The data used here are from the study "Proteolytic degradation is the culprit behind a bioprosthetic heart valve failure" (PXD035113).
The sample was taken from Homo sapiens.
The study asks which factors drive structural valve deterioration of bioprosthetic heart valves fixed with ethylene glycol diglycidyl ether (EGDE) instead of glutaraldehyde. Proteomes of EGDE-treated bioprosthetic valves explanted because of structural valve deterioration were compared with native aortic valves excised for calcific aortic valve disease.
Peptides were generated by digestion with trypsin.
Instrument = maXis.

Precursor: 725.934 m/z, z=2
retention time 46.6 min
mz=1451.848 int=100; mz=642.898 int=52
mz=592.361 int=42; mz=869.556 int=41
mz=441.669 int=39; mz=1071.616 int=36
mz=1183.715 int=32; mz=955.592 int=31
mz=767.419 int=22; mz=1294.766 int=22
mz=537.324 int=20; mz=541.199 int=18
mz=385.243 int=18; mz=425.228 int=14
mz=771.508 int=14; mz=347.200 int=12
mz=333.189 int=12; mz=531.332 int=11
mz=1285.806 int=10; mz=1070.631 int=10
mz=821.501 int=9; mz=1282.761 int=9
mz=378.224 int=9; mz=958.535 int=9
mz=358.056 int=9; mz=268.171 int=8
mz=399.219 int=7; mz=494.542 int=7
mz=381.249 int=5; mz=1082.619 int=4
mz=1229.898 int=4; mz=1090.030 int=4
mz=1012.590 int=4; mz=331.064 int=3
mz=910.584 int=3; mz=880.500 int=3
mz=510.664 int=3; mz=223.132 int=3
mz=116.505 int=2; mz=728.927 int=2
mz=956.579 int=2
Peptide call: PAVIDSPLKLELR [55%]
Peak identities:
m/z 771.508: y6
m/z 955.592: y8
m/z 1070.631: y9
m/z 1183.715: y10
m/z 592.361: y10++
m/z 1282.761: y11
m/z 381.249: b4